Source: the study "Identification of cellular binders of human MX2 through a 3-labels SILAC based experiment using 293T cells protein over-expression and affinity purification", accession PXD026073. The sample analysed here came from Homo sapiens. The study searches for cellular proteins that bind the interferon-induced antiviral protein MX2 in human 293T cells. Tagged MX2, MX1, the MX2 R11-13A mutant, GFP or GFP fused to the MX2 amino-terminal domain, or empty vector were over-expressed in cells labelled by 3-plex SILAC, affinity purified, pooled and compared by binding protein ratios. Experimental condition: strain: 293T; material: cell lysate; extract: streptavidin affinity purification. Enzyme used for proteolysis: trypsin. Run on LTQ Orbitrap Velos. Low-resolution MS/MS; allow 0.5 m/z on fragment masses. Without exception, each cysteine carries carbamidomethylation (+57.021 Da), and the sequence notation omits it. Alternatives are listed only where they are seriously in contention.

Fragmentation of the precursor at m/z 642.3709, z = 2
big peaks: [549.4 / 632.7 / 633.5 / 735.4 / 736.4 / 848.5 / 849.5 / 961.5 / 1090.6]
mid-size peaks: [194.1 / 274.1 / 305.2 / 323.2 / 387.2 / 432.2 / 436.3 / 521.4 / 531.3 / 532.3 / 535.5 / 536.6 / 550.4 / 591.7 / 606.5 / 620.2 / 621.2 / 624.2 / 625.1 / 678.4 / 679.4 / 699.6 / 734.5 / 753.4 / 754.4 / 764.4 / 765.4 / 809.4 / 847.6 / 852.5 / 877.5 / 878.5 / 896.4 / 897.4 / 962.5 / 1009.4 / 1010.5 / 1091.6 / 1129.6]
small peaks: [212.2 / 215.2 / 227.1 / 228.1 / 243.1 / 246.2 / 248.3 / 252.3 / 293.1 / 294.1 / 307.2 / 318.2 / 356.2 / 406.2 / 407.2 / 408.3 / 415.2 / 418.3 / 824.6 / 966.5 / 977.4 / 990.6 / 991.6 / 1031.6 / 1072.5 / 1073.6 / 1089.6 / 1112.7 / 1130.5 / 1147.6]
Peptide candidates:
- GK[Label:13C(6)15N(2)]ELLGFVNYK[Label:13C(6)15N(2)]: 0.99
Molecular formula: C48[13C]12H94N10[15N]4O16 | Calculated mass: 1282.7256 Da | Precursor mass error: +1.3 ppm | Bond coverage: 9 of 10 | From protein: Interferon-induced GTP-binding protein Mx2 (MX2, P20592) | Organism: Homo sapiens | Observed mass: 1282.727 Da
Labelled peaks:
* 194.1 = b2
* 305.2 = b3-18
* 318.2 = y2
* 323.2 = b3
* 408.3 = a4
* 415.2 = y3-17
* 418.3 = b4-18
* 432.2 = y3
* 436.3 = b4
* 521.4 = a5
* 531.3 = y4
* 549.4 = b5
* 550.4 = b5 isotope
* 606.5 = b6
* 633.5 = precursor-18^2+
* 678.4 = y5
* 679.4 = y5 isotope
* 735.4 = y6
* 736.4 = y6 isotope
* 753.4 = b7
* 754.4 = b7 isotope
* 824.6 = a8
* 848.5 = y7
* 849.5 = y7 isotope
* 852.5 = b8
* 961.5 = y8
* 962.5 = y8 isotope
* 966.5 = b9
* 1072.5 = y9-18
* 1090.6 = y9
* 1091.6 = y9 isotope
* 1112.7 = b10-17
* 1129.6 = b10
* 1130.5 = b10 isotope